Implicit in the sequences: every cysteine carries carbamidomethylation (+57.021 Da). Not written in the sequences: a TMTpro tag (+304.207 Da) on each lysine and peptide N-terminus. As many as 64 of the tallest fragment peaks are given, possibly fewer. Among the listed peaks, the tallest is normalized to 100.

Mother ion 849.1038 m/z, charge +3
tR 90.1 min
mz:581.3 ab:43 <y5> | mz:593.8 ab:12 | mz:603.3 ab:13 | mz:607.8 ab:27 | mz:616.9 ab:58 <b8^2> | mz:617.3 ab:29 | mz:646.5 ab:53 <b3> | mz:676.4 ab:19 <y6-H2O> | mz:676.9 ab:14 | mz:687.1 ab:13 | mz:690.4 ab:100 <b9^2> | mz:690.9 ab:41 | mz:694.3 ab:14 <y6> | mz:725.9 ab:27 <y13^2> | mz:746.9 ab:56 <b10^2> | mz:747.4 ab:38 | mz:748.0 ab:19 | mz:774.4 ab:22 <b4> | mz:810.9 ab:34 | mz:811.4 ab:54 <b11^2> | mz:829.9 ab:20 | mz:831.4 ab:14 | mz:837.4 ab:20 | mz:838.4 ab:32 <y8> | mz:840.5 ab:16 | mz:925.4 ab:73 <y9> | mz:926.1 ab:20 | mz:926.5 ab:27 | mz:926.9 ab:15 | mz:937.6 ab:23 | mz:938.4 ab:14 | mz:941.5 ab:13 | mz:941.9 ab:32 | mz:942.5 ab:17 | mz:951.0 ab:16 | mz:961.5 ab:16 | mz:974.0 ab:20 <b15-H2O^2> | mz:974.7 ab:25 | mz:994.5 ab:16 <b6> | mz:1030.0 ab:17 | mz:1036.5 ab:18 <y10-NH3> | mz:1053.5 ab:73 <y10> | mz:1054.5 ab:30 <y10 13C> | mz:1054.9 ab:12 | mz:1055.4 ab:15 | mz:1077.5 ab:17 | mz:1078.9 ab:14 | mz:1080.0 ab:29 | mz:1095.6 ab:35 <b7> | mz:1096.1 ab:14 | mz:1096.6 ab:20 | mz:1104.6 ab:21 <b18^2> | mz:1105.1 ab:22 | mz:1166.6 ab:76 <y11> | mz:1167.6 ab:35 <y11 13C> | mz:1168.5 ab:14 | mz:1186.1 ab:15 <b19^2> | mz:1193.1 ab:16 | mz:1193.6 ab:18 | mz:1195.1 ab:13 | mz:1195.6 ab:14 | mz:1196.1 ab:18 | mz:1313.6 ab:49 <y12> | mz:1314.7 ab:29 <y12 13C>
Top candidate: LIDQYGTHFLQSGSLGGEYR
Chance of being right: 99%
Mods: only the fixed ones
Calculated mass: 2544.2933 Da
Matched intensity: 55%
Backbone bonds with an ion: 13 of 19
Order not fixed by the main ion series: L1-D3, Y5-G6, G13-S14, G16-E18

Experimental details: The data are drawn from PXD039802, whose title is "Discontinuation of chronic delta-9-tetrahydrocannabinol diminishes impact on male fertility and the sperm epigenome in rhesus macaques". The sample was obtained from Macaca mulatta. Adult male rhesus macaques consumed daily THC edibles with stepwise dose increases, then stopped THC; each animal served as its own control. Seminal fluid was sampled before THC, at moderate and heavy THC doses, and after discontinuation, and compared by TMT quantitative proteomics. The proteins had been digested by trypsin. Instrument of acquisition: Orbitrap Fusion. Fragment masses are of low resolution, good to about 0.5 m/z.